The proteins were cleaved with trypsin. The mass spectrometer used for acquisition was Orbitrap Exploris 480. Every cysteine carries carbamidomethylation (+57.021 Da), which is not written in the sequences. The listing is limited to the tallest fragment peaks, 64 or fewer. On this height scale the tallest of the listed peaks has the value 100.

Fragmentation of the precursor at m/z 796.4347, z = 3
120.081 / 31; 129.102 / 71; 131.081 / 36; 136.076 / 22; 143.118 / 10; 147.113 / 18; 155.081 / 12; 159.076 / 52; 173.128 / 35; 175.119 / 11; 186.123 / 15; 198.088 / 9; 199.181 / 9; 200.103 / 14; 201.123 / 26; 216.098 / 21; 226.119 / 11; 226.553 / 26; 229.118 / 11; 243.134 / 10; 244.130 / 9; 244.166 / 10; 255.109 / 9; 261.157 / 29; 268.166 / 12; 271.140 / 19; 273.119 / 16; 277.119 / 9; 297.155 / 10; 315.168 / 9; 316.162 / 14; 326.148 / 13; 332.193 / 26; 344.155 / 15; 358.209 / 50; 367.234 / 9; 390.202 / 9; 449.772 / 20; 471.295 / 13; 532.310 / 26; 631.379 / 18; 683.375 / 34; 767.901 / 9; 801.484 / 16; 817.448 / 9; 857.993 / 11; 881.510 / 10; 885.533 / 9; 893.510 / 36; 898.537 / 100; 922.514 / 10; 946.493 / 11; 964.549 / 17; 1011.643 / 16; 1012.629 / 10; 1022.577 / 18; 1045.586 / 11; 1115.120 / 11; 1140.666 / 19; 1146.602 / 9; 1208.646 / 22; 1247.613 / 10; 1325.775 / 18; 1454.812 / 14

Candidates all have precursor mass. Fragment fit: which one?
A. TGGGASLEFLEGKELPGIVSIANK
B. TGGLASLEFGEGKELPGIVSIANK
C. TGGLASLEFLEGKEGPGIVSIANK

The answer is A. b and y ions matched in the spectrum: 20 for A, 16 for B and 12 for C.

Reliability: secure, 99%
Matched peaks: 120.08 [F immonium], 129.10 [y1-H2O], 131.08 [y2²⁺], 147.11 [y1], 155.08 [int(PG)], 159.08 [b2], 173.13 [int(SL-CO)], 186.12 [int(GK)], 198.09 [b3-H2O], 201.12 [int(SL)], 216.10 [b3], 243.13 [int(LE)], 244.13 [y2-NH3], 255.11 [b4-H2O], 261.16 [y2], 268.17 [int(LPG)], 273.12 [b4], 277.12 [int(EF)], 315.17 [y3-NH3], 316.16 [a5], 326.15 [b5-H2O], 332.19 [y3], 344.16 [b5], 367.23 [int(PGIV)], 390.20 [int(LEF)], 449.77 [y9²⁺], 532.31 [y5], 631.38 [y6], 801.48 [y8], 857.99 [y16²⁺], 881.51 [y9-NH3], 898.54 [y9], 922.51 [y17²⁺], 1022.58 [y19²⁺], 1115.12 [y22²⁺], 1140.67 [y11], 1325.78 [y13], 1454.81 [y14]